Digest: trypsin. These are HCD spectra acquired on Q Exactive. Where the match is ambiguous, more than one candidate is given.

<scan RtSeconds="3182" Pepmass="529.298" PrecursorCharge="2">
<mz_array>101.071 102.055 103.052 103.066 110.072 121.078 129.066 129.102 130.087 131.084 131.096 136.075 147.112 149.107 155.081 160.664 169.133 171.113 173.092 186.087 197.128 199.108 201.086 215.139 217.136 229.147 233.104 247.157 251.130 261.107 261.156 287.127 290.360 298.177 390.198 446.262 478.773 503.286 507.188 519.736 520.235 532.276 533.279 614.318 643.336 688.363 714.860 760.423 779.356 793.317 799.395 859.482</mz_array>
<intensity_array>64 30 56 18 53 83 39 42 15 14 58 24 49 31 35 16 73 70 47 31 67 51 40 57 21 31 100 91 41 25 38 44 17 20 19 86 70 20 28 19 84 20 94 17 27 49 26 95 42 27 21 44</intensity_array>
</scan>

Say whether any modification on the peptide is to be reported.
Modifications to report: none.

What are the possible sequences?
TPVSQVPTTK
Confidence: high

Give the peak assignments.
imm(Q) 101.071
y1-H2O 129.102
y1-NH3 130.087
y1 147.112
a2 171.113
b2 199.108
b3 298.177
y4 446.262
y9²⁺ 478.773
y7 760.423
y8 859.482

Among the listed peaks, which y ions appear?
y1, y4, y7, y8 and y9.

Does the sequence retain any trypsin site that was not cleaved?
Count: 0.